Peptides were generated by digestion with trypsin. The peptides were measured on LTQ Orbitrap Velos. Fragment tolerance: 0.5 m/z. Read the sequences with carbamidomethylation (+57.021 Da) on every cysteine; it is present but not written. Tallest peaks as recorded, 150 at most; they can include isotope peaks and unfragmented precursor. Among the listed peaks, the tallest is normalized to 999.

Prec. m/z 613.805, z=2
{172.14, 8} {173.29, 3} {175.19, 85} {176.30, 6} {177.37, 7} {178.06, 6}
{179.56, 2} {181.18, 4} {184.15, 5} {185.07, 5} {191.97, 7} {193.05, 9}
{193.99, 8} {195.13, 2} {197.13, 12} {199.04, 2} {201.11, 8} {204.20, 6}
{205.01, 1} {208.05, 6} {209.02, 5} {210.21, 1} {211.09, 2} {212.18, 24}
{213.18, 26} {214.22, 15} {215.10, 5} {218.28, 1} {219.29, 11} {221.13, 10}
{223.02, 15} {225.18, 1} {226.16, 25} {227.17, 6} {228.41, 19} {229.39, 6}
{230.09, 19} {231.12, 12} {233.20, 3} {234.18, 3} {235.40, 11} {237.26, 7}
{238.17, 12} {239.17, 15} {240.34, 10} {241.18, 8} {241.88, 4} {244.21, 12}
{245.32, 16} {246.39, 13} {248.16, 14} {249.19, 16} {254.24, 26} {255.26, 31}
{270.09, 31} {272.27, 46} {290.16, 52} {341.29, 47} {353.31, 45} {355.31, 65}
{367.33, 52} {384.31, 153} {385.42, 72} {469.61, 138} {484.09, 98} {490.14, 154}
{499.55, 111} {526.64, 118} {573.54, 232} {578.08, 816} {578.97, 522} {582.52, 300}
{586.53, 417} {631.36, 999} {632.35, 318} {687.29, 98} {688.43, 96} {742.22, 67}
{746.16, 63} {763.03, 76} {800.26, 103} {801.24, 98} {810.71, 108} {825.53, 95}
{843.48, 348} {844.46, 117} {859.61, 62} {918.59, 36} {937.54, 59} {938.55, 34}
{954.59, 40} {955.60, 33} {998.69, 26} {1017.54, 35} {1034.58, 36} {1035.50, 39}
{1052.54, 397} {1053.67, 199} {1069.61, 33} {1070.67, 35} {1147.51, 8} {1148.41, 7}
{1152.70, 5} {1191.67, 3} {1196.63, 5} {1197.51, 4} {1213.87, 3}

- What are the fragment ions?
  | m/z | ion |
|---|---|
| 175.19 | y1 +R |
| 290.16 | y2 +D |
| 484.09 | y4 +GH |
| 631.36 | y5 +F |
| 843.48 | y7 +PD |
| 384.31 | b4 |
| 937.54 | b9 |
| 469.61 | b9^2+ |
| 1052.54 | b10 +D |
| 272.27 | y2-H2O |
| 367.33 | b4-NH3 |
| 1034.58 | b10-H2O |
| 1035.50 | b10-NH3 |
| 632.35 | y5 M+1 |
| 844.46 | y7 M+1 |
| 938.55 | b9 M+1 |
| 1053.67 | b10 M+1 |

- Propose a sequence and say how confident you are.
  GLGRPDFGHDR (firm)

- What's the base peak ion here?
  That's y5 at m/z 631.36, in other words the last 5 residues (FGHDR), charge 1+.